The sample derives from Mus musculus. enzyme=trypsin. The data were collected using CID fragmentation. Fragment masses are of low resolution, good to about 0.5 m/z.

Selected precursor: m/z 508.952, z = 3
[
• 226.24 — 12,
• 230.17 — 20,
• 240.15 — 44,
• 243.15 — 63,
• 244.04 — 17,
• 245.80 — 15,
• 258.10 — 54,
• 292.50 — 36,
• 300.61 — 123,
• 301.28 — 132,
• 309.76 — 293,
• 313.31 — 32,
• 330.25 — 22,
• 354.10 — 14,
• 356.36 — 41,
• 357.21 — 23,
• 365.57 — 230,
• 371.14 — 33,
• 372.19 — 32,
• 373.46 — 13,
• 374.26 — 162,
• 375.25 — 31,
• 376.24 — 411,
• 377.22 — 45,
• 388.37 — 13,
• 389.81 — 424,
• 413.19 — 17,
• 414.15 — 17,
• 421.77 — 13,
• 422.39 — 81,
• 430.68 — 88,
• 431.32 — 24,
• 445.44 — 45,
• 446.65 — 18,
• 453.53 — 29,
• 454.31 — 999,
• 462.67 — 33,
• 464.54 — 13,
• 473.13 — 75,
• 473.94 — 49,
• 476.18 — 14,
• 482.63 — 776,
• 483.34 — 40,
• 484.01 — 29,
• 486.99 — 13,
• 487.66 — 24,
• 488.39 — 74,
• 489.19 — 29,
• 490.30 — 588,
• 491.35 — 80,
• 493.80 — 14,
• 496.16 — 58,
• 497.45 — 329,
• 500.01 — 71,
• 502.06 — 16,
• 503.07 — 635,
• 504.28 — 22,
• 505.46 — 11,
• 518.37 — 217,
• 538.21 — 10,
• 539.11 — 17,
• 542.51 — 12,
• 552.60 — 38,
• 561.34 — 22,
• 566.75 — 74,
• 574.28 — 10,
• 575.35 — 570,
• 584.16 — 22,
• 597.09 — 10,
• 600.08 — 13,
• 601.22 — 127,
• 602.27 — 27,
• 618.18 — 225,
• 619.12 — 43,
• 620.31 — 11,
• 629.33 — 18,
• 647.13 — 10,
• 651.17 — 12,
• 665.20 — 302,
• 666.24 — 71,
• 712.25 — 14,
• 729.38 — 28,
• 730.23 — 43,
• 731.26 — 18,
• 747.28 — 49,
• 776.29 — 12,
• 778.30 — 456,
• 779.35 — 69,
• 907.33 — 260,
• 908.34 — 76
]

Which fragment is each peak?
376.24 y1 +K[TMT6plex], 490.30 y2 +N, 618.18 y3 +Q, 309.76 y3^2, 747.28 y4 +E, 374.26 y4^2, 430.68 y5^2 +L, 665.20 b4, 778.30 b5 +L, 389.81 b5^2, 907.33 b6 +E, 454.31 b6^2, 518.37 b7^2 +Q, 575.35 b8^2 +N, 601.22 y3-NH3, 365.57 y4-NH3^2 or y4-H2O^2, 503.07 precursor-H2O^3, 377.22 y1 M+1, 491.35 y2 M+1, 602.27 y3-NH3 M+1, 619.12 y3 M+1, 666.24 b4 M+1, 779.35 b5 M+1, 908.34 b6 M+1

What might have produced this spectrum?
[TMT6plex]-NSSFLEQNK[TMT6plex]
Posterior probability: 0.99

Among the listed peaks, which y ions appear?
y1, y2, y3, y4 and y5.

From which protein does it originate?
Isoform 4 of Microtubule-associated protein 4 (Map4, P27546-4), residues 72 to 80 (not unique: other genes encoding it, 1).

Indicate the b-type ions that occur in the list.
b4, b5, b6, b7 and b8.

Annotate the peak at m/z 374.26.
m/z 374.26: y4^2, the last 4 residues (EQNK), charge 2+.